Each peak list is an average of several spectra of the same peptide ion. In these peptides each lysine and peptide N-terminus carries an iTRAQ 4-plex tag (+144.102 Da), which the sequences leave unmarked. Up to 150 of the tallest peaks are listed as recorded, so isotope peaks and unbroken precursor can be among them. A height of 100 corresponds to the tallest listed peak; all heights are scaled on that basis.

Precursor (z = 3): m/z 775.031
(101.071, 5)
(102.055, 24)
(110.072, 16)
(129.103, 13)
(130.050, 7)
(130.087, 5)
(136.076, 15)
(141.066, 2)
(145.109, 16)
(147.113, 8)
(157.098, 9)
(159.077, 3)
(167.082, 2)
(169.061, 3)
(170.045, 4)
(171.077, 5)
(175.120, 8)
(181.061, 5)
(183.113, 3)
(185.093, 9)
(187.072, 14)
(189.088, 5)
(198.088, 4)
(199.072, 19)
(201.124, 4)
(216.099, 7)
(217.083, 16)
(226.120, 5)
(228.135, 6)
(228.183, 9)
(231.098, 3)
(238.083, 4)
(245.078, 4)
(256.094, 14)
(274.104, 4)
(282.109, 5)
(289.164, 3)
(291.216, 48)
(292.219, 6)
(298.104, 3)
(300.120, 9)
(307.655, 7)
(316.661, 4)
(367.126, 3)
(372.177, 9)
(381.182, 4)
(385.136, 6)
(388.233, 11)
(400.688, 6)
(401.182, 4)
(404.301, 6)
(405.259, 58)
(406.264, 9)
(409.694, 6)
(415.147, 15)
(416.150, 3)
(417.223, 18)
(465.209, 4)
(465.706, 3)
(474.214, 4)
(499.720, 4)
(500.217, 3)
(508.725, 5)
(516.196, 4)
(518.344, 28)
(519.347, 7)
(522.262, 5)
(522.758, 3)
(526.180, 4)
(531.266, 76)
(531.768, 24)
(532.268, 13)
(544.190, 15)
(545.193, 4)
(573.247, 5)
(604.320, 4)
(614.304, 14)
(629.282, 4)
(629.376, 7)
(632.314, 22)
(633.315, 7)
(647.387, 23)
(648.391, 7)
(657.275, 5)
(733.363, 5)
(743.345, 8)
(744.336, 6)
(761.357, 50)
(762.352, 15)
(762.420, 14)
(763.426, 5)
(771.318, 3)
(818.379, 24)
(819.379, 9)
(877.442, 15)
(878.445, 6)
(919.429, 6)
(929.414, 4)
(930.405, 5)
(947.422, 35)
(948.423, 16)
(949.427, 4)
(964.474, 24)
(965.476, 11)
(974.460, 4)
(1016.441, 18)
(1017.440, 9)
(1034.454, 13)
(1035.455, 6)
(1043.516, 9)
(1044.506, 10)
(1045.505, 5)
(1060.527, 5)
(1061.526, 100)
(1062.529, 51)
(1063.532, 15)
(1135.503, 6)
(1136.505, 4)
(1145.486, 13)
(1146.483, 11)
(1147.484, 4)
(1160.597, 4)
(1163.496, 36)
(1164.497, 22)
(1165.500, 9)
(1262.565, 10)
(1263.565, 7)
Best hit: GSQNTEGESEVPSDDEINK (99%)
Mods: only the fixed ones
Elemental formula: C88[13C]6H151N25[15N]2O41
Bond coverage: 17 of 18
Residues whose order the peaks leave open: G1-S2
Fragment assignments: 1061.526 = y8, 531.266 = b4, 405.259 = y2, 1062.529 = y8 isotope, 761.357 = b6, 291.216 = y1, 1163.496 = b10, 947.422 = b8, 518.344 = y3, 964.474 = y7, 102.055 = immonium E, 818.379 = b7, 647.387 = y4, 632.314 = b5, 1164.497 = b10 isotope, 199.072 = int ES-H2O, 1016.441 = b9-H2O, 417.223 = b3, 145.109 = intact tag, 948.423 = b8 isotope, 217.083 = int ES, 762.352 = b6 isotope, 1063.532 = y8 2nd isotope, 544.190 = int PSDDE, 877.442 = y6, 415.147 = int PSDD, 762.420 = y5, 187.072 = int EG, 614.304 = b5-H2O, 256.094 = int GES-H2O, 1145.486 = b10-H2O, 1034.454 = b9, 532.268 = b4 isotope, 388.233 = y2-NH3, 1146.483 = b10-H2O isotope, 965.476 = y7 isotope, 1044.506 = y8-NH3, 1262.565 = b11, 1017.440 = b9-H2O isotope, 185.093 = int PS, 819.379 = b7 isotope, 406.264 = y2 isotope, 1165.500 = b10 2nd isotope, 1043.516 = y8-H2O, 300.120 = int PSD, 157.098 = int PS-CO, 743.345 = b6-H2O, 629.376 = y4-H2O, 633.315 = b5 isotope, 648.391 = y4 isotope, 1263.565 = b11 isotope, 519.347 = y3 isotope, 216.099 = int SQ, 878.445 = y6 isotope, 919.429 = a8, 1035.455 = b9 isotope, 1135.503 = a10, 744.336 = b6-NH3, 292.219 = y1 isotope, 228.135 = int IN, 763.426 = y5 isotope, 657.275 = int PSDDEI, 1045.505 = y8-NH3 isotope, 282.109 = int PSD-H2O, 189.088 = int ES-CO, 733.363 = a6, 101.071 = immonium Q, 522.262 = y8-H2O++, 949.427 = b8 2nd isotope, 1147.484 = b10-H2O 2nd isotope, 604.320 = a5, 245.078 = int DE, 1160.597 = y9, 929.414 = b8-H2O, 1136.505 = a10 isotope, 274.104 = int GES, 545.193 = int PSDDE isotope, 198.088 = int SQ-H2O, 289.164 = b2, 159.077 = int EG-CO, 522.758 = y8-H2O++ isotope, 169.061 = int EG-H2O, 416.150 = int PSDD isotope, 231.098 = int TE, 167.082 = int PS-H2O

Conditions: Material from Plasmodium falciparum was analysed. The peptide ions were fragmented by HCD.